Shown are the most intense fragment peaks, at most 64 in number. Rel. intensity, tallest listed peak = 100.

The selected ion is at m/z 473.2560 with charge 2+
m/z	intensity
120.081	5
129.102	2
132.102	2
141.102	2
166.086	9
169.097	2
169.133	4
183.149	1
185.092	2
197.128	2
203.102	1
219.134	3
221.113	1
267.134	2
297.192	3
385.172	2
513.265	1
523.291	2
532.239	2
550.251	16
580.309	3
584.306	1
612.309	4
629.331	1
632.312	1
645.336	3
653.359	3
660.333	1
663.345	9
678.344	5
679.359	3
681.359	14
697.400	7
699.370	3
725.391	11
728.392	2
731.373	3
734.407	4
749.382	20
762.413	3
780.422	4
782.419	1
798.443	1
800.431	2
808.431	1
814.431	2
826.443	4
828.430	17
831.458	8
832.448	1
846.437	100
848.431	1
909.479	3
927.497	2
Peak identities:
- 120.081: imm. F
- 141.102: internal PA-CO
- 166.086: y1
- 169.097: internal PA
- 169.133: a2
- 197.128: b2
- 267.134: y2
- 297.192: internal PAK
- 385.172: internal PEGT
- 523.291: internal PAKPE
- 532.239: y5-H2O
- 550.251: y5
- 580.309: internal PAKPEG
- 660.333: y6-H2O
- 678.344: y6
- 731.373: y7-H2O
- 749.382: y7
- 762.413: b8-H2O
- 780.422: b8
- 828.430: y8-H2O
- 846.437: y8
Top hit: VPAKPEGTF
Confidence in the match: 99%
Modified residues: none
Elemental formula: C44H68N10O13
Theoretical neutral mass: 944.4967 Da
Precursor error: +0.8 ppm
Bond coverage: 6 of 8
From protein: Large ribosomal subunit protein bL27m (MRPL27, Q9P0M9)
Protein positions: 134-142
Precursor neutral mass: 944.497 Da
Order not fixed by the main ion series: P5-G7

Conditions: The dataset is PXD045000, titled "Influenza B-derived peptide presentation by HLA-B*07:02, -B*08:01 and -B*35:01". Biological source: Homo sapiens. Sample conditions: strain: C1R.B*07:02; material: B-lymphoblastoid cells; genotype: transfected with HLA-B*07:02; treatment: uninfected; extract: HLA class I peptides immunopurified with W6/32 antibody; fraction: pool 9. No protease step here; the peptides were measured undigested. MS/MS acquired on Q Exactive.